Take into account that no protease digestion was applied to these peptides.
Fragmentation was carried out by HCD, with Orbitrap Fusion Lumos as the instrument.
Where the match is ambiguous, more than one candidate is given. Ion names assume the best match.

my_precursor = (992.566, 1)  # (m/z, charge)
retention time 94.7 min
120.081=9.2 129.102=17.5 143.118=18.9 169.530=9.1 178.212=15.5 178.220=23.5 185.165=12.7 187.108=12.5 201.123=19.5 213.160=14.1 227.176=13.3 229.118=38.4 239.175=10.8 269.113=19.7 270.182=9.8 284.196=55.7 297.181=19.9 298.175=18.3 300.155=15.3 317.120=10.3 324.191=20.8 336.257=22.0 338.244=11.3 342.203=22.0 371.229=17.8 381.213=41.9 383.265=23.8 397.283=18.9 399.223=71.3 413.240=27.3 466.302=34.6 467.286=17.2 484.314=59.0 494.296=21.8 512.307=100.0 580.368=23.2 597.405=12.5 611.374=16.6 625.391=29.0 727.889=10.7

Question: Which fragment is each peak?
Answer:
y2 +SY 269.113
b2 +EV 229.118
b3 +L 342.203
b4 +G 399.223
b5 +I 512.307
b6 +L 625.391
b4-H2O 381.213
b5-H2O 494.296
a2 201.123
a4 371.229
a5 484.314
VLG internal 270.182
LGI internal 284.196
VLGI internal 383.265
LGIL internal 397.283

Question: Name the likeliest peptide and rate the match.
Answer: EVLGILVSY 99%

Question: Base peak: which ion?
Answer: Ion: b5. m/z: 512.307. Corresponds to the first 5 residues (EVLGI), charge 1+.

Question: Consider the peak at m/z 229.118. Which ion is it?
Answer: At m/z 229.118: b2, corresponding to the first 2 residues (EV), charge 1+.

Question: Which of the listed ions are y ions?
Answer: y2.